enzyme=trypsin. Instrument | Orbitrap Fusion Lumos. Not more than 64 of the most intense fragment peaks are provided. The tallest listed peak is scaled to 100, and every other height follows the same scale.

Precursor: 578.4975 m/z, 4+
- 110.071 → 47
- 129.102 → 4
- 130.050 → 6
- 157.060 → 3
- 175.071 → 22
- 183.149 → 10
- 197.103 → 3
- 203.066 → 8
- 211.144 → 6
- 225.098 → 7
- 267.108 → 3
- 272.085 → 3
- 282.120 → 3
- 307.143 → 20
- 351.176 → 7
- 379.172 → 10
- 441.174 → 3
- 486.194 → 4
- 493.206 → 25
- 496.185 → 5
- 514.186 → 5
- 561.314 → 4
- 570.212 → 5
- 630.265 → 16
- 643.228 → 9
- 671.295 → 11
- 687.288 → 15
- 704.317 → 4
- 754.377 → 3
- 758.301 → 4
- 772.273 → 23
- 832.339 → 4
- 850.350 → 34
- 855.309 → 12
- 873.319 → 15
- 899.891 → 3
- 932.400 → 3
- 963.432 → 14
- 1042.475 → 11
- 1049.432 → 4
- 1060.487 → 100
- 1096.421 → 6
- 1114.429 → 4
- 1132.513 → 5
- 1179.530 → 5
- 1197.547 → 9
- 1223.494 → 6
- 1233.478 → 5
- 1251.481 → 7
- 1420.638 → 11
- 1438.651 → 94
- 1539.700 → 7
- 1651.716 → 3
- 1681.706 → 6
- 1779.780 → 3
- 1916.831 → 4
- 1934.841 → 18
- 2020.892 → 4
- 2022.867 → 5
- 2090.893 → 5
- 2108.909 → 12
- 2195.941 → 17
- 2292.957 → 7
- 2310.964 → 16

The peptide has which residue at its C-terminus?
Lysine (K)

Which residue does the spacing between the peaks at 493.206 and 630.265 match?
A gap of 137.059 fits histidine (H), residue mass 137.059.

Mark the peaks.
{"y2 +C(cam)K": 307.143, "y4 +GE": 493.206, "y5 +H": 630.265, "y6 +G": 687.288, "y7 +Y": 850.350, "y8 +L": 963.432, "y9 +P": 1060.487, "y10 +H": 1197.547, "y13 +PGS": 1438.651, "y14 +T": 1539.700, "y17 +HEE": 1934.841, "y19 +SS": 2108.909, "y20 +S": 2195.941, "b2 +DS": 203.066, "b5 +SSH": 514.186, "b6 +E": 643.228, "b7 +E": 772.273, "b8 +T": 873.319, "b11 +PGS": 1114.429, "b12 +H": 1251.481, "b16": 1681.706, "y1-H2O": 129.102, "y7-H2O": 832.339, "y9-H2O": 1042.475, "y10-H2O": 1179.530, "y13-H2O": 1420.638, "y15-NH3": 1651.716, "y16-H2O": 1779.780, "y17-H2O": 1916.831, "y19-H2O": 2090.893, "b3-H2O": 272.085, "b8-H2O": 855.309, "b11-H2O": 1096.421, "b12-H2O": 1233.478, "a2": 175.071, "a5": 486.194, "a12": 1223.494, "precursor": 2310.964, "int(PL-CO)": 183.149, "int(SH-CO)": 197.103, "int(PL)": 211.144, "int(SH)": 225.098, "int(HE)": 267.108, "int(GSH)": 282.120, "int(PGSH)": 379.172, "int(SSHE)": 441.174, "imm. H": 110.071}

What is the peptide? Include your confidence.
DSSSHEETPGSHPLYGHGEC(cam)K
Reliability: 0.99

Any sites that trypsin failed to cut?
Zero.

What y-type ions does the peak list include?
y2, y4, y5, y6, y7, y8, y9, y10, y13, y14, y17, y19 and y20.

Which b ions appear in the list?
b2, b5, b6, b7, b8, b11, b12 and b16.